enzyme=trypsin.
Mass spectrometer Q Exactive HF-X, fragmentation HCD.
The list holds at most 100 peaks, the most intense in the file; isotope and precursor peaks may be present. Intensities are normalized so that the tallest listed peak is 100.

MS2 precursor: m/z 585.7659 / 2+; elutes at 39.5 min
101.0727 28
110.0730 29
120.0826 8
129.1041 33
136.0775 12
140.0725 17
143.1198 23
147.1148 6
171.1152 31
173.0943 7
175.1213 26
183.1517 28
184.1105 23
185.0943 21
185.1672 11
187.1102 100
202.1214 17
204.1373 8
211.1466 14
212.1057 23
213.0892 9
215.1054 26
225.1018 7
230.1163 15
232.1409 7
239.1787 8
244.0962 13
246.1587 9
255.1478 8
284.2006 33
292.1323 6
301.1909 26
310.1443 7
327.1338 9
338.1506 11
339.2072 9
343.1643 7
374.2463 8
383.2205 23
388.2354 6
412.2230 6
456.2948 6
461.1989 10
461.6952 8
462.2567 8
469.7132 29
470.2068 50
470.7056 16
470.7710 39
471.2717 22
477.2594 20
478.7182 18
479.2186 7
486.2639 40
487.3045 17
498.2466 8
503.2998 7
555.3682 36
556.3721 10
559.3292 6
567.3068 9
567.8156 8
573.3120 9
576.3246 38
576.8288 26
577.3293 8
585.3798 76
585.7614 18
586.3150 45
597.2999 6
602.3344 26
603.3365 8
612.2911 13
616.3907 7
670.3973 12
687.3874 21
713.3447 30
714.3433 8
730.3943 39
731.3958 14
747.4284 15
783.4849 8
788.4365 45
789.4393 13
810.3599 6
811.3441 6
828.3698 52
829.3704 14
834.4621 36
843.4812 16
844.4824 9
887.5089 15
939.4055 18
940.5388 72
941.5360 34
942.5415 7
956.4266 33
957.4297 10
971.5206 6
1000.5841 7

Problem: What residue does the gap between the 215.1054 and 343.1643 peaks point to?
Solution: A difference of 128.0589 is observed; it matches glutamine (Q), residue mass 128.0586.

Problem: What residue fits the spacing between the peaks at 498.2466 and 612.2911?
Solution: It works out to 114.0445, which fits asparagine (N) (residue mass 114.0429).

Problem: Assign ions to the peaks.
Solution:
* 101.0727 = immonium Q
* 110.0730 = immonium H
* 175.1213 = y1
* 187.1102 = a2
* 215.1054 = b2
* 246.1587 = y2
* 343.1643 = b3
* 383.2205 = y3
* 469.7132 = y8-H2O++
* 470.2068 = y8-NH3++
* 470.7056 = y8-NH3++ iso1
* 478.7182 = y8++
* 479.2186 = y8++ iso1
* 498.2466 = y4
* 612.2911 = y5
* 713.3447 = y6
* 714.3433 = y6 iso1
* 810.3599 = y7-H2O
* 811.3441 = y7-NH3
* 828.3698 = y7
* 829.3704 = y7 iso1
* 939.4055 = y8-NH3
* 956.4266 = y8
* 957.4297 = y8 iso1

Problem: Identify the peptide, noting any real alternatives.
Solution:
* DVQDTNDHAR [confident, 99%]

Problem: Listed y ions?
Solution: y1, y2, y3, y4, y5, y6, y7 and y8.